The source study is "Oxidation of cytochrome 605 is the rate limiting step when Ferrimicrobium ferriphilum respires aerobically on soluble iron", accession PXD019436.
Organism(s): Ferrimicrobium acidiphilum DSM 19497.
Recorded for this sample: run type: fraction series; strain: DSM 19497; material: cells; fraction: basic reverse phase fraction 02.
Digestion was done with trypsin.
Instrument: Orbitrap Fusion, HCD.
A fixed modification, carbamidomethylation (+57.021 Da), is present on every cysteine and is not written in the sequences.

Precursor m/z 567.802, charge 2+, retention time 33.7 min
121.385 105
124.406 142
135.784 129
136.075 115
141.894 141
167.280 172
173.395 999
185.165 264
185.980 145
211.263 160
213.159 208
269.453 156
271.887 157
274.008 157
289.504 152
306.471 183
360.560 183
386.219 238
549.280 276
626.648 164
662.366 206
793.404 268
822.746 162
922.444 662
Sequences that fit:
1) IVEMLYPNR: 0.99
Mods: none
Matched intensity: 40%
From protein: Prephenate dehydrogenase (FEAC_23620, A0A0D8FRH6)
Protein positions: 232-240
Residues whose order the peaks leave open: I1-V2, P7-R9
Peak identities: 136.075: immonium Y; 185.165: a2; 213.159: b2; 386.219: y3; 549.280: y4; 662.366: y5; 793.404: y6; 922.444: y7